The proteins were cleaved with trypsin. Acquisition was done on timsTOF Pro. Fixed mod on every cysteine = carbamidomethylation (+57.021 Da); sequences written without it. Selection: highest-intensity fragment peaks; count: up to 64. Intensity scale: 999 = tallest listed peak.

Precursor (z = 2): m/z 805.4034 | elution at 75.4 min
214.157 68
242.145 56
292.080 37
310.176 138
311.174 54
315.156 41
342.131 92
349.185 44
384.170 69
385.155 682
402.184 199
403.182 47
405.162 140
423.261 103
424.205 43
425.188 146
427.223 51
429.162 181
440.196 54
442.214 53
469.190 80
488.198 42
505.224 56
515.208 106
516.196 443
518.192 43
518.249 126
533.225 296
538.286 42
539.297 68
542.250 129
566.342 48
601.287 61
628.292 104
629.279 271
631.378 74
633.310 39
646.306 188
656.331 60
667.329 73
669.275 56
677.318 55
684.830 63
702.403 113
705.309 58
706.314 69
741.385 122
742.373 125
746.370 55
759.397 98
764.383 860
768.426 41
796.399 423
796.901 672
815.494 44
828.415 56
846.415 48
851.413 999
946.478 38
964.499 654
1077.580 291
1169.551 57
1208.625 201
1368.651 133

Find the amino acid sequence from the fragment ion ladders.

Neutral precursor mass: 1608.792 Da, from m/z 805.4034 at charge 2+.

Stepping through the y ions from the C-terminus, beginning from water plus a proton (19.018):
y2 310.176: +291.158 = a gap that could be K + Y
y3 423.261: +113.085 = L/I
y4 538.286: +115.025 = D
y5 667.329: +129.043 = E
y6 764.383: +97.054 = P
y7 851.413: +87.030 = S
y8 964.499: +113.086 = L/I
y9 1077.580: +113.081 = L/I
y10 1208.625: +131.045 = M
y11 1368.651: +160.026 = C(+57.02)
Gap between the last y ion and the whole peptide (MH+): 241.15 = a gap that could be L/I + Q

b series, reading in from the N-terminus, initial value a proton (1.007):
b2 242.145: +241.138 = a gap that could be L/I + Q
b3 402.184: +160.039 = C(+57.02)
b4 533.225: +131.041 = M
b5 646.306: +113.081 = L/I
b6 759.397: +113.091 = L/I
b7 846.415: +87.018 = S

So far the sequence reads <gap 241.138>CMLLSPEDL<gap 291.158>, with masses in place of the unread parts. L is written for L/I.

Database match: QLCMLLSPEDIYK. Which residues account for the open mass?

QL weighs 241.143, for the gap of 241.138.
YK weighs 291.158, for the gap of 291.158.
Whole peptide: calculated 1608.789 Da, measured 1608.792.

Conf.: 0.99
Fragment matches: y7 851.413 | y6 764.383 | b3-NH3 385.155 | precursor-NH3^2 796.901 | y8 964.499 | b4-NH3 516.196 | precursor-H2O^2 796.399 | b4 533.225 | y9 1077.580 | b5-NH3 629.279 | y10 1208.625 | b3 402.184 | b5 646.306 | int(SPED) 429.162 | int(LCM) 405.162 | y2 310.176 | y11 1368.651 | int(LCML) 518.249 | b6-NH3 742.373 | b4-H2O 515.208 | b5-H2O 628.292 | y3 423.261 | b6 759.397 | int(PED) 342.131 | y5 667.329 | b3-H2O 384.170 | a2 214.157 | y9^2 539.297 | y11^2 684.830 | b10-H2O 1169.551 | b2 242.145 | b7-H2O 828.415 | a4 505.224 | y6-H2O 746.370 | b7 846.415 | y4 538.286 | y8-H2O 946.478 | int(CM) 292.080